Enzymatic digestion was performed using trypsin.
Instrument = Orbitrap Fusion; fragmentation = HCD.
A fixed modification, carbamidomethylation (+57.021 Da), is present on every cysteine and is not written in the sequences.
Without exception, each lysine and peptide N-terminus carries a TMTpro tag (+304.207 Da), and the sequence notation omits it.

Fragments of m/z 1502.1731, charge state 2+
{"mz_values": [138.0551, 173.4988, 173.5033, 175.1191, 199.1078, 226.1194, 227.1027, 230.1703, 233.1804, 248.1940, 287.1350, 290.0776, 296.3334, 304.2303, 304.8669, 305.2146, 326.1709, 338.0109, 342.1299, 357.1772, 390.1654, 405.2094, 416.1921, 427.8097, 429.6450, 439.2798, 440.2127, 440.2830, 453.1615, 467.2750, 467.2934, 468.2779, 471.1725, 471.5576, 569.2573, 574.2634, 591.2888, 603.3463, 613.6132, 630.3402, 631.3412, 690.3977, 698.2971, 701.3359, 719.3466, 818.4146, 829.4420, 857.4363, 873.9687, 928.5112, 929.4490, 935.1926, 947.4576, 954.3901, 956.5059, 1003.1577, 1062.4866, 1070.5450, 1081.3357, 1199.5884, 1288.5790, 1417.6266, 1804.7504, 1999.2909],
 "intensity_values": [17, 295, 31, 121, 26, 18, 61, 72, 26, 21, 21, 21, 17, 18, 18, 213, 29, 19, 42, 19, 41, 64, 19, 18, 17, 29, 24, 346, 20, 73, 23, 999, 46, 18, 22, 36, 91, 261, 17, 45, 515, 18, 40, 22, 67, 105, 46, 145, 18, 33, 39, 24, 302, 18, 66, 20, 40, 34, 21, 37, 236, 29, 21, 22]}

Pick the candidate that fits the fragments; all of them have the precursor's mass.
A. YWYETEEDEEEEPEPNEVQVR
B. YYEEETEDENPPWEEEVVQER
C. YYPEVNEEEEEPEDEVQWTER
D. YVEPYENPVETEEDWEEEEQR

Answer: C

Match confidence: firm
Interpreted peaks: 175.1191 = y1, 199.1078 = internal PE-28, 227.1027 = internal PE, 287.1350 = y2-17, 305.2146 = cleaved tag, 326.1709 = internal PEV, 342.1299 = internal PED, 357.1772 = internal EVQ, 390.1654 = internal YPE, 405.2094 = y3, 416.1921 = internal QWT, 440.2127 = internal PEVN, 440.2830 = a1, 468.2779 = b1, 471.1725 = internal EPED, 569.2573 = internal PEVNE, 574.2634 = y4-17, 591.2888 = y4, 603.3463 = a2, 631.3412 = b2, 698.2971 = internal PEVNEE, 701.3359 = y5-18, 719.3466 = y5, 818.4146 = y6, 829.4420 = a4, 857.4363 = b4, 928.5112 = a5, 929.4490 = y7-18, 947.4576 = y7, 956.5059 = b5, 1062.4866 = y8, 1070.5450 = b6, 1199.5884 = b7, 1288.5790 = y10, 1417.6266 = y11, 1804.7504 = y14